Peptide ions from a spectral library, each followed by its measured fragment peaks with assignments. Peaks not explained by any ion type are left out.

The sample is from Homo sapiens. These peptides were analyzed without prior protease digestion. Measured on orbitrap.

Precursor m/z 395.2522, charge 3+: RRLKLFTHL
> 110.071 48.00 [imm(H)]
> 120.081 10.04 [imm(F)]
> 132.102 5.02 [y1]
> 157.108 1.97 [b2^2]
> 269.161 4.93 [y2]
> 277.698 2.08 [b4^2]
> 325.234 3.08 [b5-H2O^2]
> 409.266 1.77 [b3-NH3]
> 426.293 1.78 [b3]
> 517.277 1.29 [y4]
> 537.361 3.03 [b4-NH3]
> 786.548 12.38 [a6]
> 797.517 1.40 [b6-NH3]
> 814.540 6.12 [b6]
> 887.592 19.52 [a7]
> 897.577 19.18 [b7-H2O]
> 915.589 14.21 [b7]
> 1024.650 100.00 [a8]
> 1035.621 2.72 [b8-NH3]
> 1052.647 17.44 [b8]
> 1183.738 9.56 [precursor]
Conf.: 0.99

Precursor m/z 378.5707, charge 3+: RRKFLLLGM
> 120.081 31.34 [imm(F)]
> 150.058 49.56 [y1]
> 207.080 18.00 [y2]
> 673.462 44.19 [a5]
> 701.457 25.43 [b5]
> 786.546 100.00 [a6]
> 814.540 46.49 [b6]
> 899.630 53.22 [a7]
> 927.624 17.99 [b7]
> 956.651 22.13 [a8]
> 984.648 23.71 [b8]
Conf.: 0.98

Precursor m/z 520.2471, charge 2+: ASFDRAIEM
> 120.081 67.71 [imm(F)]
> 131.081 34.07 [a2]
> 150.058 100.00 [y1]
> 159.076 22.49 [b2]
> 261.091 47.26 [y2-H2O]
> 419.204 8.55 [internal FDR]
> 490.240 9.42 [internal FDRA]
> 549.278 7.69 [a5]
> 577.272 52.63 [b5]
> 619.323 20.07 [y5]
> 620.316 32.91 [a6]
> 648.309 65.66 [b6]
> 733.400 91.33 [a7]
> 734.350 35.54 [y6]
> 761.392 20.94 [b7]
> 862.439 53.09 [a8]
> 881.418 66.25 [y7]
> 890.435 24.24 [b8]
> 968.448 42.80 [y8]
Conf.: 0.99

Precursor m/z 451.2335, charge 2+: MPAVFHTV
> 110.071 100.00 [imm(H)]
> 120.081 94.79 [imm(F)]
> 219.134 20.12 [y2]
> 268.166 44.46 [internal PAV]
> 338.182 68.84 [y3-H2O]
> 356.193 39.19 [y3]
> 384.203 14.57 [internal VFH]
> 386.182 14.42 [internal FHT]
> 415.234 13.87 [internal PAVF]
> 455.240 18.08 [internal AVFH]
> 485.250 34.66 [y4-H2O]
> 503.261 19.46 [y4]
> 552.293 28.06 [internal PAVFH]
> 584.319 14.33 [y5-H2O]
> 655.356 27.58 [y6-H2O]
> 673.368 51.72 [y6]
> 752.410 44.54 [y7-H2O]
> 770.419 10.25 [y7]
Conf.: 0.99

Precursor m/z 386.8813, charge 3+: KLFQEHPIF
> 110.071 17.93 [imm(H)]
> 120.081 100.00 [imm(F)]
> 166.086 26.51 [y1]
> 224.176 1.84 [b2-H2O]
> 235.119 1.97 [internal HP]
> 242.187 2.65 [b2]
> 249.098 1.51 [internal EH-H2O]
> 258.109 1.42 [internal QE]
> 267.109 3.50 [internal EH]
> 276.135 1.33 [internal FQ]
> 389.254 1.30 [b3]
> 395.168 1.61 [internal QEH]
> 405.177 2.24 [internal FQE]
> 542.237 5.87 [internal FQEH]
> 629.329 2.59 [b5-NH3]
> 646.356 4.16 [b5]
> 752.373 1.33 [y6-H2O]
> 755.420 16.42 [a6]
> 765.404 1.94 [b6-H2O]
> 766.388 5.63 [b6-NH3]
> 783.415 28.37 [b6]
Conf.: 0.99